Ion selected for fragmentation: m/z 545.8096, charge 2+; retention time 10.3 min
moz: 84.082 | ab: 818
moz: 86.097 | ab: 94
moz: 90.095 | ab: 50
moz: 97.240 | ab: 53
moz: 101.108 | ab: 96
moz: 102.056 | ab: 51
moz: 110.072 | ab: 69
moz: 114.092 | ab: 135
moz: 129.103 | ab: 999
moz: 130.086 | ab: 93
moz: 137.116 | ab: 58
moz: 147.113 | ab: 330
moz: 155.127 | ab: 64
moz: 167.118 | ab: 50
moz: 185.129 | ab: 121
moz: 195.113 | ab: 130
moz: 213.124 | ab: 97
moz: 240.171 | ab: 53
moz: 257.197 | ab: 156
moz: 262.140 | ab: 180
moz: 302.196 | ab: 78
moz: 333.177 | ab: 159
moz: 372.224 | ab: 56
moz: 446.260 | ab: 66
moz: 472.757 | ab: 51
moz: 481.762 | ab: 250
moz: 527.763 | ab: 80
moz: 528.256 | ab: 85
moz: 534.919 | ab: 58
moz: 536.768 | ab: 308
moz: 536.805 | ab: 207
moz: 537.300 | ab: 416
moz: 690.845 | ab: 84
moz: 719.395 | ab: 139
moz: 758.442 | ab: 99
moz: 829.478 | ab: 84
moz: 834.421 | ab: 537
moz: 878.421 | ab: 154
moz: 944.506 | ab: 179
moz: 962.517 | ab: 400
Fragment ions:
129.10: y1-H2O
84.08: immonium K-NH3
834.42: y8
537.30: prec-NH3(2+)
962.52: y9
147.11: y1
481.76: y9(2+)
536.81: prec-H2O(2+)
262.14: y2
944.51: b9
333.18: y3
257.20: b2
719.40: y7
185.13: internal-LA
758.44: b7
101.11: a1
86.10: immonium L/I
130.09: y1-NH3
829.48: b8
446.26: y4
372.22: b3
240.17: b2-NH3
472.76: b9(2+)
Candidate: KKDSSVLADK
How sure: 0.99
Runners-up: none
Mods: none
Formula: C46H83N13O17
Precursor error: +1.5 ppm
Share of listed intensity explained: 78%
Bonds covered: 7 of 9
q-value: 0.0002
Organism: Drosophila melanogaster
Precursor neutral mass: 1089.605 Da

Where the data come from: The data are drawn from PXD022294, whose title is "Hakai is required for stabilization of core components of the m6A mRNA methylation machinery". Organism(s): Drosophila melanogaster. Conditions of this sample: strain: S2R+; material: cells; silac mix: Hakai knockdown (heavy) vs lacZ control knockdown (light), forward. Proteolysis was carried out with trypsin. Spectra from Q Exactive Plus, fragmentation method HCD.